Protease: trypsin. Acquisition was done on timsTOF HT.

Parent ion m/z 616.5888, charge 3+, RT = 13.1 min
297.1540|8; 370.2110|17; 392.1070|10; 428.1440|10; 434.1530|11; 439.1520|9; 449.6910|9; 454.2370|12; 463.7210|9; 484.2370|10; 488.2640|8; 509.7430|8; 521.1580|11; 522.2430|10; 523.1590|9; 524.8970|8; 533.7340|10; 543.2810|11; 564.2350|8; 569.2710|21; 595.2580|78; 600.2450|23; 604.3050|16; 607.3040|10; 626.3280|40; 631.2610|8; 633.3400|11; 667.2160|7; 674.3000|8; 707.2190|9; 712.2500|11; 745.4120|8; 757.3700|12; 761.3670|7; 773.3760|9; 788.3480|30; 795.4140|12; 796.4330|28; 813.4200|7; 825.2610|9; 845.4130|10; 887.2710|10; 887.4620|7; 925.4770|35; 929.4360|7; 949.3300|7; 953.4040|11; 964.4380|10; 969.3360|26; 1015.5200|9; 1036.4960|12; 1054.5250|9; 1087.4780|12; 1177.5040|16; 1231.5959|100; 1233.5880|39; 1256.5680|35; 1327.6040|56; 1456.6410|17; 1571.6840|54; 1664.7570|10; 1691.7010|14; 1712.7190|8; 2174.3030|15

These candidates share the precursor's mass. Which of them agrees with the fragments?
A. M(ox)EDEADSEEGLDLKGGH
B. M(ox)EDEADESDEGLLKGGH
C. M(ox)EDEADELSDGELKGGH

Choice A, M(ox)EDEADSEEGLDLKGGH.

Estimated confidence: 99%
Explained peaks: 370.2110 = y7++; 392.1070 = b3+; 454.2370 = y9-H2O++; 521.1580 = b4+; 595.2580 = parent-CH4SO+++; 626.3280 = y6+; 707.2190 = b6+; 796.4330 = y8+; 925.4770 = y9+; 1036.4960 = y10-H2O+; 1054.5250 = y10+; 1256.5680 = y12+; 1327.6040 = y13+; 1456.6410 = y14+; 1571.6840 = y15+